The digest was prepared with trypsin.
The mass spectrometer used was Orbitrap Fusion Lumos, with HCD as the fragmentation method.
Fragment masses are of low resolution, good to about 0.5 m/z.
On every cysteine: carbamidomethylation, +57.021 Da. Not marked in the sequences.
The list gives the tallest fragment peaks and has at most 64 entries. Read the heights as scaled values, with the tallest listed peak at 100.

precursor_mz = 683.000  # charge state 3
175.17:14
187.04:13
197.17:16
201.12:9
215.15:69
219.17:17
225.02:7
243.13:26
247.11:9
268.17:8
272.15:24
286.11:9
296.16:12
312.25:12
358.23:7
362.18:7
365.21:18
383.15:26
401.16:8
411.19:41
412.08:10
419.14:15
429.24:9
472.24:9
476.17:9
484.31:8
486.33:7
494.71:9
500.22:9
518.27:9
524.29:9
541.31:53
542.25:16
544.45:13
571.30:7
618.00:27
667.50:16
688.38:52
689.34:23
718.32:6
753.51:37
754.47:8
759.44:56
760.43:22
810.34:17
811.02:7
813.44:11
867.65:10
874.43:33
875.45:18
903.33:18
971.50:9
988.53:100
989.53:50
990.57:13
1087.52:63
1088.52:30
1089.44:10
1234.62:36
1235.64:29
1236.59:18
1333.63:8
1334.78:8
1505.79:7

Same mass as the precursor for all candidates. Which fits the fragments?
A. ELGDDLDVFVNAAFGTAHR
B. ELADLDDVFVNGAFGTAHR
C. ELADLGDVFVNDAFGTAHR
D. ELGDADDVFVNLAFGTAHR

Candidate C: ELADLGDVFVNDAFGTAHR.

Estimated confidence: 0.99
Peaks accounted for:
  988.53 y9+
  215.15 a2+
  1087.52 y10+
  759.44 y7+
  541.31 y5+
  688.38 y6+
  989.53 y9+ isotope
  411.19 b4-H2O+
  753.51 y14++
  1234.62 y11+
  874.43 y8+
  1088.52 y10+ isotope
  1235.64 y11+ isotope
  618.00 y11++
  383.15 y3+
  243.13 b2+
  689.34 y6+ isotope
  760.43 y7+ isotope
  365.21 y3-H2O+
  875.45 y8+ isotope
  903.33 y17++
  810.34 y15++
  667.50 y12++
  175.17 y1+
  544.45 y10++
  296.16 b3-H2O+
  312.25 y2+
  813.44 b8+
  867.65 y16++
  412.08 b4-H2O+ isotope
  494.71 y9++
  429.24 b4+
  524.29 b5-H2O+ or y5-NH3+
  286.11 a3+
  971.50 y9-NH3+
  484.31 y4+
  1334.78 y12+ isotope
  1333.63 y12+
  571.30 a6+
  225.02 b2-H2O+
  1505.79 y14+